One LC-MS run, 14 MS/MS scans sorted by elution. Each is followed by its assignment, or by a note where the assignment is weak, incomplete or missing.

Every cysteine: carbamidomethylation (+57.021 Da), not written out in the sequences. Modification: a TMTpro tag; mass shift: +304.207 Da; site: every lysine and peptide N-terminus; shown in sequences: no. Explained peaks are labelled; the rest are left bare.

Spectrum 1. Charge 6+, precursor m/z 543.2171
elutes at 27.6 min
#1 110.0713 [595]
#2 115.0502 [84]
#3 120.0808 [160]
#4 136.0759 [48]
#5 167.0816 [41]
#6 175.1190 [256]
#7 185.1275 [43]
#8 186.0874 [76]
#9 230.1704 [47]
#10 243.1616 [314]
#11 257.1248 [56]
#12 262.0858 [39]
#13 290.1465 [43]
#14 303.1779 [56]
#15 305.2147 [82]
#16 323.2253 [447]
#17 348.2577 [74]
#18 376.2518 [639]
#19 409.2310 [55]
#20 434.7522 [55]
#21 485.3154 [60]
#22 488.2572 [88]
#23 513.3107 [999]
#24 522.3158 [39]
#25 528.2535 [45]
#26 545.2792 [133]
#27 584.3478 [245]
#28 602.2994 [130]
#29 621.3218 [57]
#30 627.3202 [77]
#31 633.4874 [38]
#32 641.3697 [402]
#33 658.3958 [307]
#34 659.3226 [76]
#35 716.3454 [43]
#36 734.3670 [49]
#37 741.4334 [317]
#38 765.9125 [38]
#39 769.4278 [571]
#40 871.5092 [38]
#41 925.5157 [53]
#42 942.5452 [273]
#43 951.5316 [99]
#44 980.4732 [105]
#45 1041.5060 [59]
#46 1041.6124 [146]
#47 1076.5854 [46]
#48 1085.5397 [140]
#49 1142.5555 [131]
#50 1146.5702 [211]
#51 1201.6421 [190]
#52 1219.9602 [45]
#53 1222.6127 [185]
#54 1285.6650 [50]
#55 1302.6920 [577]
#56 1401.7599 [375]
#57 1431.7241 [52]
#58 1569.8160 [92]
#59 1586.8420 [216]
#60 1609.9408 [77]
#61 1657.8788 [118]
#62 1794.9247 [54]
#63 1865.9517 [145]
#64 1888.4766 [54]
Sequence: no peptide assigned

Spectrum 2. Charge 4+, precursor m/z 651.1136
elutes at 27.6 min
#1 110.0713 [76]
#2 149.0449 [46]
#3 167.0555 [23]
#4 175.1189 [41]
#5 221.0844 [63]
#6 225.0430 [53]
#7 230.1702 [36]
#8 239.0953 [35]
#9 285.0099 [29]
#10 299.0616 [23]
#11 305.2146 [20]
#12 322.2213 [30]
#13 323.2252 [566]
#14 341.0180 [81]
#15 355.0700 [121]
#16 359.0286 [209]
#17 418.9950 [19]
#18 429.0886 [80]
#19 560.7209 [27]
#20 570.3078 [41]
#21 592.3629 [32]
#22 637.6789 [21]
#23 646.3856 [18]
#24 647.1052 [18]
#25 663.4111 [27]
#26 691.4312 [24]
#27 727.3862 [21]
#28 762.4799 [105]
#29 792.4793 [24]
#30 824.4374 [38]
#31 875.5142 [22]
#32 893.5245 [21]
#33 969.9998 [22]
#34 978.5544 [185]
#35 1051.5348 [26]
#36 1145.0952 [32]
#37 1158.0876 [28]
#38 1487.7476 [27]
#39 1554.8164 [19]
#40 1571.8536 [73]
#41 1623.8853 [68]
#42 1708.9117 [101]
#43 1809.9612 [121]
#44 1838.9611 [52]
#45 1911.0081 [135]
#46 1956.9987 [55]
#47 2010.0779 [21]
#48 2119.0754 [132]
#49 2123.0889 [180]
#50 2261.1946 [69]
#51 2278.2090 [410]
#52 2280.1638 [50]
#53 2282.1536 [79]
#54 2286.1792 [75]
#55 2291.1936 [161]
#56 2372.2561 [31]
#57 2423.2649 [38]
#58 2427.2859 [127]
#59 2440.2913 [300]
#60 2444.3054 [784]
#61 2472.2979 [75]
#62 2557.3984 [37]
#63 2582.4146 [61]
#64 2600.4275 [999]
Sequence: no reliable match

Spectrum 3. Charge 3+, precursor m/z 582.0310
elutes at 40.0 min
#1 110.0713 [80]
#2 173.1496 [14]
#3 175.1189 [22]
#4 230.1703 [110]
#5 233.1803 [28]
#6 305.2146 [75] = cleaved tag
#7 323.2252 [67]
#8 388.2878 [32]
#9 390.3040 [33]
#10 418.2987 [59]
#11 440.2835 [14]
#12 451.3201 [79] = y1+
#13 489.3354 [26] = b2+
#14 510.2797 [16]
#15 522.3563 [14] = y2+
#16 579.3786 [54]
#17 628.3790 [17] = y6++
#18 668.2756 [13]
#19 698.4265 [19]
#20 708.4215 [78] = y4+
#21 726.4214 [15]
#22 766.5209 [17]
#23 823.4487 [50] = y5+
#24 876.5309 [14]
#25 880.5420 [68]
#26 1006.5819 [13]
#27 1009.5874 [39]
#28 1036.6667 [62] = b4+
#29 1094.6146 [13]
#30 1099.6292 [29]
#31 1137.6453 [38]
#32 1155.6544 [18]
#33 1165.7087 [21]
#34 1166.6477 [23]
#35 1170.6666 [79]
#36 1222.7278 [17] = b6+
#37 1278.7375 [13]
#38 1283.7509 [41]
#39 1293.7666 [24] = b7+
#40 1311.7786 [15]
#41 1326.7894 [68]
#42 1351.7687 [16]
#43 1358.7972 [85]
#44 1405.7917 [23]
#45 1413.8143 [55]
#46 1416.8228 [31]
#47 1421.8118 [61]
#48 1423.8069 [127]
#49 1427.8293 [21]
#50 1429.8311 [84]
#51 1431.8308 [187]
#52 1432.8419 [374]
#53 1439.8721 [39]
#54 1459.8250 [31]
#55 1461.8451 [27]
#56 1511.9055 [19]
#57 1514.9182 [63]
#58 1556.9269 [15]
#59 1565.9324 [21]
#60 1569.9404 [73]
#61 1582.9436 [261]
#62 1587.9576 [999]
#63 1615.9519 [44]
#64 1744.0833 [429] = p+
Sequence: ALKDADAK
Estimated confidence: more likely than not

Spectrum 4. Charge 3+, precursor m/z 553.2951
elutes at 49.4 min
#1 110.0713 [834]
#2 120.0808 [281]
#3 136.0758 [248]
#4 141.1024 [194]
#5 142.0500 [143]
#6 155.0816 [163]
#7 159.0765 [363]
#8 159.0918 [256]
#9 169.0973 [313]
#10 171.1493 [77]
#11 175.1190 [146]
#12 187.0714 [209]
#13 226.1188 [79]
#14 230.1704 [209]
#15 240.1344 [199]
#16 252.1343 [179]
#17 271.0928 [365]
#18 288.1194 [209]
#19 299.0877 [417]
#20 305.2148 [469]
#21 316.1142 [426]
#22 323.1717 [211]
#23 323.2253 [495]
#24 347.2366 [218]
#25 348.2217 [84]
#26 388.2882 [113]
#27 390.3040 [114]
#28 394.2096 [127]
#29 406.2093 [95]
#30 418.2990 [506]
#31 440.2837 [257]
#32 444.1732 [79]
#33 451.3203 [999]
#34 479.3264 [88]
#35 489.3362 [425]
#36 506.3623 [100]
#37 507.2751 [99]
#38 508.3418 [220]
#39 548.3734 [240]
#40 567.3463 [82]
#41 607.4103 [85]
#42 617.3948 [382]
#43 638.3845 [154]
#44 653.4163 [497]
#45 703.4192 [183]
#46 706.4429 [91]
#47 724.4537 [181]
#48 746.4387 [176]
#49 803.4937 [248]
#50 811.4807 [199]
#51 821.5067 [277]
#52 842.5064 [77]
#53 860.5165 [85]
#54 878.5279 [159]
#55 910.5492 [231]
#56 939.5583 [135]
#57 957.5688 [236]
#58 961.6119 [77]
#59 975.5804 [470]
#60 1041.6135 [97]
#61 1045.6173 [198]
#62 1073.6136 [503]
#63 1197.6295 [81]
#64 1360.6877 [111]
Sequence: not identified

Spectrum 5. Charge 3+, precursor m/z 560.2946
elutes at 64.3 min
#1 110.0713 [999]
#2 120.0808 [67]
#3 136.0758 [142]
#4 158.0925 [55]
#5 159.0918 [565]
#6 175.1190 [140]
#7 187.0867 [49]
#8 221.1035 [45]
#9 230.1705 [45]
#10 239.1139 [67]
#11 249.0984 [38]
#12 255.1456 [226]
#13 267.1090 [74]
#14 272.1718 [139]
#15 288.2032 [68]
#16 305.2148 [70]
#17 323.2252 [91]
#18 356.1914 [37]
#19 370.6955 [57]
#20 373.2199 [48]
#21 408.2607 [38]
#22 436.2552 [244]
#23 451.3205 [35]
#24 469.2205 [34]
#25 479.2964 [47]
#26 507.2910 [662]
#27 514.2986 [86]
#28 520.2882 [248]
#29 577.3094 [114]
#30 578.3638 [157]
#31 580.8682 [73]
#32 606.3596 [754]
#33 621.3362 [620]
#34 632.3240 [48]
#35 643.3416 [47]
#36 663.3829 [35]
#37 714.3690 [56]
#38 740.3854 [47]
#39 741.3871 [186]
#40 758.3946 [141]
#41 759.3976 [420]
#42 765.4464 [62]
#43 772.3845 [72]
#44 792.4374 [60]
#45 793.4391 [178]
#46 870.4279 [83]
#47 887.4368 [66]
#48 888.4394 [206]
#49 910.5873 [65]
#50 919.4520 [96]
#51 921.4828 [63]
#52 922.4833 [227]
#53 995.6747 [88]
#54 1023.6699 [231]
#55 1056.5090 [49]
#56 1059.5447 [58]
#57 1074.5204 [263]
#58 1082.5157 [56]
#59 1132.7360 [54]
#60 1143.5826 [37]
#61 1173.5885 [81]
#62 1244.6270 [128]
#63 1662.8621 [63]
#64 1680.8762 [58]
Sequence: no peptide assigned

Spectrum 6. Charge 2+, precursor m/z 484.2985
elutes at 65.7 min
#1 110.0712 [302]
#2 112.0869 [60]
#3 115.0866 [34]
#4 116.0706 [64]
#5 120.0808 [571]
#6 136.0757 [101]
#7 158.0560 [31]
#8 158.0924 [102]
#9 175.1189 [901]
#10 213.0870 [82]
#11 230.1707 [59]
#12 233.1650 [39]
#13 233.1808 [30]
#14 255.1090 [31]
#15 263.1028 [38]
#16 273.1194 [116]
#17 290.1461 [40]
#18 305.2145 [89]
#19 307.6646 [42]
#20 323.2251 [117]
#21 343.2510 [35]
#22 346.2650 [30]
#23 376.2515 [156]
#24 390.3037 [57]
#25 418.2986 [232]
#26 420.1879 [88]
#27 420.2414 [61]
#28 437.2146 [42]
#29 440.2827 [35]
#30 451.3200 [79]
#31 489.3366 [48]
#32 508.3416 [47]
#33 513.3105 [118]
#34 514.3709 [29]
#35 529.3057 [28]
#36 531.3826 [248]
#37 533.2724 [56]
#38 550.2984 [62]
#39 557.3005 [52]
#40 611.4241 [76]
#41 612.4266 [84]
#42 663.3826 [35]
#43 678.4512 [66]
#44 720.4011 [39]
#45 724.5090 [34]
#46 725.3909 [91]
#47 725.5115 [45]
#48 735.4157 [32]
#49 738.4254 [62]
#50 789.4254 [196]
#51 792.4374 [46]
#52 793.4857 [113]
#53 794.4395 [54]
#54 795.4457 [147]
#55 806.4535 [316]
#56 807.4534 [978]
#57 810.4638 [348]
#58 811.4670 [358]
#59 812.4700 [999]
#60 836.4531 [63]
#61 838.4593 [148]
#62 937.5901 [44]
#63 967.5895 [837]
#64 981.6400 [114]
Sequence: no peptide assigned

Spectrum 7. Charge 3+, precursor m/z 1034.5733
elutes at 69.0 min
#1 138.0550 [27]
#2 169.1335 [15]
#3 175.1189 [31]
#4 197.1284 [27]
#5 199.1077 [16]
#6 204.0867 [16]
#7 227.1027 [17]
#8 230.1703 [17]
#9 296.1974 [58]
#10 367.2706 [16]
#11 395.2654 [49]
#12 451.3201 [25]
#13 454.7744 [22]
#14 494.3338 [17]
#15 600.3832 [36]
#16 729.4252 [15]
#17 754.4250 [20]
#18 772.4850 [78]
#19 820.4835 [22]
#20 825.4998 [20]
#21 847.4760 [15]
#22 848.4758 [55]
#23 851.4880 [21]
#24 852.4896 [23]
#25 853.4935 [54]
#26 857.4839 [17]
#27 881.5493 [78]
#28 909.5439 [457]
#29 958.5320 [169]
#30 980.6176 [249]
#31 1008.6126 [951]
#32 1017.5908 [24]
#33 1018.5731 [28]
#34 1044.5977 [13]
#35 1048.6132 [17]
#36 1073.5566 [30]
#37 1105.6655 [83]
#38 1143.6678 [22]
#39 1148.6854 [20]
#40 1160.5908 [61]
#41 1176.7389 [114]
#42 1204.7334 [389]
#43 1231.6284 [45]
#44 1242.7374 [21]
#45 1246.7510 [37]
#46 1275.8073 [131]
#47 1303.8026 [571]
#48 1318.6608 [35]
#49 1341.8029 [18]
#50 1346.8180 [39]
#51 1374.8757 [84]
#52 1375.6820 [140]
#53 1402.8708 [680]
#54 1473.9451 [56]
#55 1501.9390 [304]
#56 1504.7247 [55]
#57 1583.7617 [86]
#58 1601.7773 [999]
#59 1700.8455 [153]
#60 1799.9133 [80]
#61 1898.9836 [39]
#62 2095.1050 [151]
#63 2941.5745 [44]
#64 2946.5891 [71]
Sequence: no peptide assigned

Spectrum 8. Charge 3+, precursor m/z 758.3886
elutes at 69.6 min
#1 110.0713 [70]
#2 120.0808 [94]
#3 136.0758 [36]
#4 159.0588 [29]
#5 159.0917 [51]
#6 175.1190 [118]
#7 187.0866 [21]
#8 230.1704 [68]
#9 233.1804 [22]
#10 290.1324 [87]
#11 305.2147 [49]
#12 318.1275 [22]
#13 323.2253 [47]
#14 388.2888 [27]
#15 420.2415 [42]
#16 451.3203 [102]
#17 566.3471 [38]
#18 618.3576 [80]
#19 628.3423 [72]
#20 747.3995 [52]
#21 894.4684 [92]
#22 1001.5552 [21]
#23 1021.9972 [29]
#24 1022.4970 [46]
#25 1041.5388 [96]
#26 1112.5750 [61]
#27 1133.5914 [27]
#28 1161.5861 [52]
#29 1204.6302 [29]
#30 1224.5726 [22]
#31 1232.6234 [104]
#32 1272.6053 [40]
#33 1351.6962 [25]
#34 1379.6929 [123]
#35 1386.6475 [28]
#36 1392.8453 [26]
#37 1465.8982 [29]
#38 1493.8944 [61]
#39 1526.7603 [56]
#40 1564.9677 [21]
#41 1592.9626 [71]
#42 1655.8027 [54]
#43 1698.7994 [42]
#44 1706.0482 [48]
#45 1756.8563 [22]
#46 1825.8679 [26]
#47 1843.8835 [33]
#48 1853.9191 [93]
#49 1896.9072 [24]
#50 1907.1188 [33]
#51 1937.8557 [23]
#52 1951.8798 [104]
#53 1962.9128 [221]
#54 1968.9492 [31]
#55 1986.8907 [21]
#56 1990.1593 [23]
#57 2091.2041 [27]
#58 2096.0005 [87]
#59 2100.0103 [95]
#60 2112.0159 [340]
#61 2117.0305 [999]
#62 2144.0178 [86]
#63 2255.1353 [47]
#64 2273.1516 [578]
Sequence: none found

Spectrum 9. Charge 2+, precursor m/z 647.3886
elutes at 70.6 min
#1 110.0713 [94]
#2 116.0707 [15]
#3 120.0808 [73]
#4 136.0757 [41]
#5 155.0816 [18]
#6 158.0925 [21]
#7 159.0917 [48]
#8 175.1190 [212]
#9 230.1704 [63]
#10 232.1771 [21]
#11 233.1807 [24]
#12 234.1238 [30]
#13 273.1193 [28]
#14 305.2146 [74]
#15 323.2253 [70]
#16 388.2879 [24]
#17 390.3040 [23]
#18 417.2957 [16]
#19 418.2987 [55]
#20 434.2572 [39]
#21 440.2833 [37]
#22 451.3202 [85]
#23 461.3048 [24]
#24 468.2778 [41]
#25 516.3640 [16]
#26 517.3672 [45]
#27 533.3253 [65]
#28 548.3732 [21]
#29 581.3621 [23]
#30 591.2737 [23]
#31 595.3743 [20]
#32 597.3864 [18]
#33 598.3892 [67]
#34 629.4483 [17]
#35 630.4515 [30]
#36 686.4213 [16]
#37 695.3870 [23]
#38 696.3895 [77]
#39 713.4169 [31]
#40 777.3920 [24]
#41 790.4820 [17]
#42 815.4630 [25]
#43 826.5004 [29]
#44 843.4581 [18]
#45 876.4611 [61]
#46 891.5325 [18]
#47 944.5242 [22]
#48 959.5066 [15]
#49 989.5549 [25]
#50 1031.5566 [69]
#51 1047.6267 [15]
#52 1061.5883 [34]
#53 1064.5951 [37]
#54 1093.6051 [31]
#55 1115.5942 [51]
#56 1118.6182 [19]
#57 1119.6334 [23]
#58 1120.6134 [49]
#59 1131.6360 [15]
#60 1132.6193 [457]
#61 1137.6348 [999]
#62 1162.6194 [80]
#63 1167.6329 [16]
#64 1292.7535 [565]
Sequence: none found
Several fragments fit a peptide of similar m/z: IVLCTLDR (2+), giving y1+ 175.12, b2+ 517.37, b3+ 630.45, y6+ 777.39, b4+ 790.48, y7+ 876.46, b5+ 891.53, b7+ 1119.63

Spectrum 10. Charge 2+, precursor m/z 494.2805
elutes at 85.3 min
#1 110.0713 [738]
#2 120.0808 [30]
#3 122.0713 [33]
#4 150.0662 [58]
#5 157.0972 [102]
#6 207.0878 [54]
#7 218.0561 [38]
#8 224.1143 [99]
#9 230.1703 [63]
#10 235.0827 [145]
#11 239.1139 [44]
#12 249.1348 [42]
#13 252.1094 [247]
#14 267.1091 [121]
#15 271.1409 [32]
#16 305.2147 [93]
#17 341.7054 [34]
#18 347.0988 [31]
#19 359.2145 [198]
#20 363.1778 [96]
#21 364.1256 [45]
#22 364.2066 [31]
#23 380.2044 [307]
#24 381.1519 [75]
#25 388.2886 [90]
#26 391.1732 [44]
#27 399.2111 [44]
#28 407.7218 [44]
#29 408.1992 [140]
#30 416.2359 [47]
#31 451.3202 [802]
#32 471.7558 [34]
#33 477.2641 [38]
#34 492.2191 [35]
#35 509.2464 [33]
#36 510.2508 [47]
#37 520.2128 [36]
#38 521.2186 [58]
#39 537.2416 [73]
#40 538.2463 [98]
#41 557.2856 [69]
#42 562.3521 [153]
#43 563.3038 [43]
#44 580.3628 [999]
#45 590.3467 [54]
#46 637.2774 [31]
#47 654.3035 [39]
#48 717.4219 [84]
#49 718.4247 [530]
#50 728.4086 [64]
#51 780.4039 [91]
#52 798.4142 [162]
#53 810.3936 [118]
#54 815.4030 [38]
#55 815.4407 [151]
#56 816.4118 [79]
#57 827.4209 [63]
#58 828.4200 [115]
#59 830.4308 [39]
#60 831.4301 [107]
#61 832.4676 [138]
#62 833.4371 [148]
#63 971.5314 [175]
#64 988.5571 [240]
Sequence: no peptide assigned

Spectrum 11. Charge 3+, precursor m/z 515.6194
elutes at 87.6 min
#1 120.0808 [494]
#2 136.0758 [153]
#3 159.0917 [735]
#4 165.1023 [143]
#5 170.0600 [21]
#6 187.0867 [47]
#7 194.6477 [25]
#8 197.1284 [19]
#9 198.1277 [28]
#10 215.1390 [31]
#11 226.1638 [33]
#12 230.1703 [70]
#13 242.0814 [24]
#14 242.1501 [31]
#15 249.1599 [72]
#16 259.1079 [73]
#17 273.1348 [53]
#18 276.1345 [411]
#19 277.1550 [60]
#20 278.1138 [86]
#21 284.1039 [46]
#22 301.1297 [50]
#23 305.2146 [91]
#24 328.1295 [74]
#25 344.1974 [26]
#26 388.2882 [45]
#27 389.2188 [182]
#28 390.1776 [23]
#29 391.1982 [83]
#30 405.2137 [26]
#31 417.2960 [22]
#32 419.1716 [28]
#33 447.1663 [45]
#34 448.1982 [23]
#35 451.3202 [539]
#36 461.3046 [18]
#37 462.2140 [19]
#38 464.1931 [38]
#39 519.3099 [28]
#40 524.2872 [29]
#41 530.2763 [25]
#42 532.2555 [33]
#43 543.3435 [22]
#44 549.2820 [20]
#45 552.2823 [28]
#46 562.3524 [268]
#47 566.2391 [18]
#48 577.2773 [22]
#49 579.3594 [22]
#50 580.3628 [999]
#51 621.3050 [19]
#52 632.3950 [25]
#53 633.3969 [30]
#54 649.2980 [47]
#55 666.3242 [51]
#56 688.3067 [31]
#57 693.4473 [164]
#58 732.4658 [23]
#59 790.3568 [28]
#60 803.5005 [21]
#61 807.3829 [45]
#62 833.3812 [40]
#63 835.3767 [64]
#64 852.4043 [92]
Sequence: no peptide assigned

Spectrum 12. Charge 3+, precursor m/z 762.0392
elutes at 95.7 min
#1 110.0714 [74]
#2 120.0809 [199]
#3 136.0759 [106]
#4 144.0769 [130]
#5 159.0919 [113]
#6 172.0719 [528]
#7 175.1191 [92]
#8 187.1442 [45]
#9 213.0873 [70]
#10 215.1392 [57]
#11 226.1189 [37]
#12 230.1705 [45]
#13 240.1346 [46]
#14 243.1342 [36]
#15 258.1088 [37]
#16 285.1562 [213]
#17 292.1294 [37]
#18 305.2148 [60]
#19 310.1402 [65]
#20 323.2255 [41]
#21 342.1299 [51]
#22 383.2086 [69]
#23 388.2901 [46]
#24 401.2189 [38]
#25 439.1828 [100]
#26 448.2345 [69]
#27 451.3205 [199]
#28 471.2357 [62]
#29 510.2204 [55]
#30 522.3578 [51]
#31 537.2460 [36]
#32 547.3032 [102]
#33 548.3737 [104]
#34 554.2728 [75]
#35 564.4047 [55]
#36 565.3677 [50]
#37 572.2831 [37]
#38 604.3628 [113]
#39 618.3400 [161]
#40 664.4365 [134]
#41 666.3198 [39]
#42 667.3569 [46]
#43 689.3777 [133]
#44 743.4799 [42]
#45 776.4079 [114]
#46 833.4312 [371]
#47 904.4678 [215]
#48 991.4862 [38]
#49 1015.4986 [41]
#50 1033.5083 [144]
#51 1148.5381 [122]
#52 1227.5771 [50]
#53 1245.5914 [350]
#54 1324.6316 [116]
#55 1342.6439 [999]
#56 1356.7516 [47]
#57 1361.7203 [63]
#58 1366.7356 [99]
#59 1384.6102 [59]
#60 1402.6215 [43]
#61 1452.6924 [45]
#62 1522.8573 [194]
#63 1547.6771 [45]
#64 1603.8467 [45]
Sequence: unassigned

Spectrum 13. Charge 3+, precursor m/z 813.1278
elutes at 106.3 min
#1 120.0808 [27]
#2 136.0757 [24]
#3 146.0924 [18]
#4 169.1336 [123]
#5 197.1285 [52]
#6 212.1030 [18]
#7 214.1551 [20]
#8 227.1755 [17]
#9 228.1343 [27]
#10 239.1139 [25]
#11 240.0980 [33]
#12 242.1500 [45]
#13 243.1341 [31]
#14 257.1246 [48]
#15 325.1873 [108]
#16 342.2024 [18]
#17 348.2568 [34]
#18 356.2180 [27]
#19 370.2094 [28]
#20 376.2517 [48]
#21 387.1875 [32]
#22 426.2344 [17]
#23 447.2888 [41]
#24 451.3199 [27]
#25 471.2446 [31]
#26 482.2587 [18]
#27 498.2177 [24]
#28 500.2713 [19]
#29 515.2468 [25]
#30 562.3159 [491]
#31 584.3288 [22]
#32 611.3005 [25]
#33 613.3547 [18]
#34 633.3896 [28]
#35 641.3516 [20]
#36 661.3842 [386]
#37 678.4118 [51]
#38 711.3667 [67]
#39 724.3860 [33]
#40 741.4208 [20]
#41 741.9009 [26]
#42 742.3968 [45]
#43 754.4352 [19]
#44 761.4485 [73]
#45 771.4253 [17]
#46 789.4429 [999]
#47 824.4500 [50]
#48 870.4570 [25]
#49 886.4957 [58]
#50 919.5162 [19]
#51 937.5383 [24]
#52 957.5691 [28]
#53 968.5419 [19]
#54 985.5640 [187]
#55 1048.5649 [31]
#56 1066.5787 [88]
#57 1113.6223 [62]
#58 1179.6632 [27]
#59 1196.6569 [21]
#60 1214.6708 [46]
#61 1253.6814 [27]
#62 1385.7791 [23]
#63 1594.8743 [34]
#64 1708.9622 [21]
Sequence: none found

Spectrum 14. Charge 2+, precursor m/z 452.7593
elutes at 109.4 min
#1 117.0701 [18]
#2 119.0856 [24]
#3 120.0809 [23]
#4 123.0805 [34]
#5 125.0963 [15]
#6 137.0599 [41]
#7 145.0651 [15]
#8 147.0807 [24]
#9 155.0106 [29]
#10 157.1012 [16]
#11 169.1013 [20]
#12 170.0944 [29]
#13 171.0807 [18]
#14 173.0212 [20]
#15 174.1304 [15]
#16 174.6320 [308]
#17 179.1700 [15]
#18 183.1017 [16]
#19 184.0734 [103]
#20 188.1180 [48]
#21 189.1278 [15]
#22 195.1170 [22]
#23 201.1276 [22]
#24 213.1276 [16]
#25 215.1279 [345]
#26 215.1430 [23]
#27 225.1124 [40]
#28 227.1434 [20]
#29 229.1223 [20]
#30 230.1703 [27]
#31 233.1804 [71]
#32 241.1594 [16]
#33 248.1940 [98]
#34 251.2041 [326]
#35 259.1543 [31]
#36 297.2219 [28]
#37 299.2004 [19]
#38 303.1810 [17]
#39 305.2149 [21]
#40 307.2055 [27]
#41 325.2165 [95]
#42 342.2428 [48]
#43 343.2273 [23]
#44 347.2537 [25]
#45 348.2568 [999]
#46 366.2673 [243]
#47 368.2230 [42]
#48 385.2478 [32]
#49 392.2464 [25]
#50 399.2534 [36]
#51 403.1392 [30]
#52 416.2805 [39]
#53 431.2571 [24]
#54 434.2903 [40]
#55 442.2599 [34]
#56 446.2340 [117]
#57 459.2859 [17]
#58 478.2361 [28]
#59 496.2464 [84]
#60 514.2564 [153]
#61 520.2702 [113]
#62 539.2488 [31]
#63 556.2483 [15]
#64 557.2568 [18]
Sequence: none found

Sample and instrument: Derived from Rattus norvegicus. Proteolysis was carried out with trypsin. Instrument of acquisition: Q Exactive HF.